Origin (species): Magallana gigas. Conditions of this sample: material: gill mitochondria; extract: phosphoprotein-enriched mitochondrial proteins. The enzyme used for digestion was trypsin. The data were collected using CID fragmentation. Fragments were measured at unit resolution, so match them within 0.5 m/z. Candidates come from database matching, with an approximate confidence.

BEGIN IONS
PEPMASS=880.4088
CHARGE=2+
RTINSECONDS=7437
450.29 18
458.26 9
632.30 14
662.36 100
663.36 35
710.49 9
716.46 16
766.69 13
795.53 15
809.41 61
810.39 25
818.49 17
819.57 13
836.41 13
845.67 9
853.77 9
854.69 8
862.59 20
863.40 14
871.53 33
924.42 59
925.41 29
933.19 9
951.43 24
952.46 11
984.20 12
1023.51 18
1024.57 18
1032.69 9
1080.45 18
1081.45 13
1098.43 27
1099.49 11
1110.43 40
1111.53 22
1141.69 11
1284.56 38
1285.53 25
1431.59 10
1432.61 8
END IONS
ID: GLGTFC[+71.0371]SVDFPDGAFR
Confidence: strong, 90%
Mods: propionamide on C6
Molecular formula: C79H114N20O24S
Calculated mass: 1758.8036 Da
Error: -0.3 ppm
Bonds covered: 9 of 15
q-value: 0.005
Neutral mass: 1758.803 Da
Residues the ladder does not order: G1-L2, G3-T4, P11-D12, G13-R16
Ions assigned:
y6: 662.36
y7: 809.41
y8: 924.42
y10: 1110.43
y11: 1284.56
y6 13C: 663.36
parent-H2O++: 871.53
y8 13C: 925.41
b10: 1098.43
y7 13C: 810.39
y11 13C: 1285.53
b9: 951.43
y10 13C: 1111.53
y9: 1023.51
b10-H2O: 1080.45
y4: 450.29
b8-H2O: 818.49
y12++: 716.46
y14++: 795.53
b6-H2O: 632.30
b10-H2O 13C: 1081.45
b8: 836.41
b9 13C: 952.46
b10 13C: 1099.49
y12: 1431.59
b5-H2O: 458.26
y12 13C: 1432.61